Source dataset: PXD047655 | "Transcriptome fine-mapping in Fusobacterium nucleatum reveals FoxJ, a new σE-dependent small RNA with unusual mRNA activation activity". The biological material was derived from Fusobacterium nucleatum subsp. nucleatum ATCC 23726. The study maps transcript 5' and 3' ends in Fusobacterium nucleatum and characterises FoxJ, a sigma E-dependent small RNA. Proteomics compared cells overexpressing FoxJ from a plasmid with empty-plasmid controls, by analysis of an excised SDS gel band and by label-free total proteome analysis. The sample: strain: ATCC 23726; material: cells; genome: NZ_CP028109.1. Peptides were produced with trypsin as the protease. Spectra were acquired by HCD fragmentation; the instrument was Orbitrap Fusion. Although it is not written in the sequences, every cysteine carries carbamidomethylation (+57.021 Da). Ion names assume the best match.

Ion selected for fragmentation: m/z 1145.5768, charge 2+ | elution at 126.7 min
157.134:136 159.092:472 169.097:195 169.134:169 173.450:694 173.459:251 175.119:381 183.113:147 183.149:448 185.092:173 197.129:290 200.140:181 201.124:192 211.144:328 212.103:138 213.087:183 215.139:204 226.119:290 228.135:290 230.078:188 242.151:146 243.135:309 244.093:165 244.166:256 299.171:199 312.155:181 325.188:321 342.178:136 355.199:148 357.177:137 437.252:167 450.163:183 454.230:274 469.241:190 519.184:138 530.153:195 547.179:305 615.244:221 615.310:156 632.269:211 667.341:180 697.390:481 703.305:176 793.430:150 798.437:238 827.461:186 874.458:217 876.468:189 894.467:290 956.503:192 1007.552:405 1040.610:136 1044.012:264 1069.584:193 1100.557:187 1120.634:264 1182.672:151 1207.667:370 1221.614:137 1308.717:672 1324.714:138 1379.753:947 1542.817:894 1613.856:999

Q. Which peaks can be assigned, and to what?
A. 175.119 y1 +R, 437.252 y3 +VY, 667.341 y5 +TE, 894.467 y7 +NL, 1007.552 y8 +L, 1120.634 y9 +L, 1207.667 y10 +S, 1308.717 y11 +T, 1379.753 y12 +A, 1542.817 y13 +Y, 1613.856 y14 +A, 450.163 b4, 547.179 b5-NH3, 299.171 internal NLA, 342.178 internal NNL

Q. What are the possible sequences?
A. YGDNNLAYATSLLNLTEVYR, 99%

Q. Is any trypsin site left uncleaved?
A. Count: 0.

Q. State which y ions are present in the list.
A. y1, y3, y5, y7, y8, y9, y10, y11, y12, y13 and y14.

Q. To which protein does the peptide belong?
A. Tetratricopeptide repeat protein (HMPREF0397_1312, D5RDM7), residues 79 to 98.